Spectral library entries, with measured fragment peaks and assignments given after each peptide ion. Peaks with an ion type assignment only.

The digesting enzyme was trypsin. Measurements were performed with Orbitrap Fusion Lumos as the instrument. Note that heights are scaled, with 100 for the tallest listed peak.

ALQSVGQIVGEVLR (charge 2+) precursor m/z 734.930
157.134	13	a2+
159.077	5	internal GE-CO
175.119	25	y1+
185.128	13	b2+
187.072	7	internal GE
187.107	7	internal SV
198.088	12	internal QS-H2O
201.123	16	internal EV-CO
216.099	6	internal QS
229.119	6	internal EV
242.151	9	internal LQ
299.174	5	internal GQI
313.188	13	b3+
382.209	13	b4-H2O+
400.217	6	b4+
573.337	23	y5+
633.862	12	y12-H2O++
672.404	25	y6+
785.486	17	y7+
913.543	10	y8+
953.545	7	b10+
970.569	100	y9+
1069.635	24	y10+
1156.669	46	y11+
1267.696	5	y12-NH3+
1284.722	8	y12+
Probability: 99%

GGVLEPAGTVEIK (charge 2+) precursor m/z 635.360
129.102	37	y1-H2O+
130.086	8	y1-NH3+
147.113	22	y1+
186.124	8	a3+
214.119	39	b3+
260.197	11	y2+
299.208	8	a4+
327.165	6	internal PAGT
327.205	11	b4+
389.240	8	y3+
407.737	17	y8++
555.279	18	internal PAGTVE
646.373	11	y6+
717.418	10	y7+
814.468	100	y8+
925.496	11	y9-H2O+
943.508	19	y9+
1056.594	7	y10+
Probability: 99%